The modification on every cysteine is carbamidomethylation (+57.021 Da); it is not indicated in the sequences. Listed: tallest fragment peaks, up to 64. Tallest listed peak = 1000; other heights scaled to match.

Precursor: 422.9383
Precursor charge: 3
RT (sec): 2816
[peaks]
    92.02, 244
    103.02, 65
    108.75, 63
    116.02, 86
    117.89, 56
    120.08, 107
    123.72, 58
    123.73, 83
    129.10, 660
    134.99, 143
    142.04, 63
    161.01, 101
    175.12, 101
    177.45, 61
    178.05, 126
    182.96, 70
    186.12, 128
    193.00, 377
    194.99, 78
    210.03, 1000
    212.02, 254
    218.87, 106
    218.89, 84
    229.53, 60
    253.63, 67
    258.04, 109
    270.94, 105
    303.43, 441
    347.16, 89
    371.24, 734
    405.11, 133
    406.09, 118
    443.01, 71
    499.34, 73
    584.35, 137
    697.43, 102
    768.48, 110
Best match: TIRVNLAKPVR
Confidence: 99%
Runners-up: none
Mods: none; Chemical formula: C56H103N19O14; Bonds covered: 5 of 10; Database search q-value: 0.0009; Precursor neutral mass: 1265.793 Da; Order not shown by the fragments: T1-R3, V4-N5, K8-V10
Peak labels:
175.12,y(1)
499.34,y(4)
371.24,b(3)
186.12,b(3)++
584.35,b(5)
697.43,b(6)
768.48,b(7)

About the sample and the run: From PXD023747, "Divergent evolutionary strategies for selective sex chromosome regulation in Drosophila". Organism(s): Drosophila virilis. The sample: treatment: FLAG-only control pull-down; extract: anti-FLAG affinity purification, on-bead tryptic digest. Proteins were subjected to digestion with trypsin. Instrument: Q Exactive HF, HCD.